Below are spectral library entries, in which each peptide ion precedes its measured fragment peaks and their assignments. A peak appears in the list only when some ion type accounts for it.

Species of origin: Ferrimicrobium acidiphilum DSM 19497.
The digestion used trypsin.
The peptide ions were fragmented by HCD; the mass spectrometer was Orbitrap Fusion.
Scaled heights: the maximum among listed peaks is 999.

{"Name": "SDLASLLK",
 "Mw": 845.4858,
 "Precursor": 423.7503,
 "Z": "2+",
 "peakList": [[531.351, 999, "y5"], [644.437, 996, "y6"], [203.066, 469, "b2"], [460.314, 424, "y4"], [175.071, 354, "a2"], [260.197, 290, "y2"], [759.464, 243, "y7"], [201.124, 187, "int. SL"], [254.150, 161, "int. LAS-H2O"], [385.246, 159, "int. LASL"], [272.161, 149, "int. LAS"], [147.113, 130, "y1"], [316.151, 97, "b3"], [129.102, 87, "y1-H2O"], [373.281, 85, "y3"], [130.086, 66, "y1-NH3"]]}
Est. probability: 0.99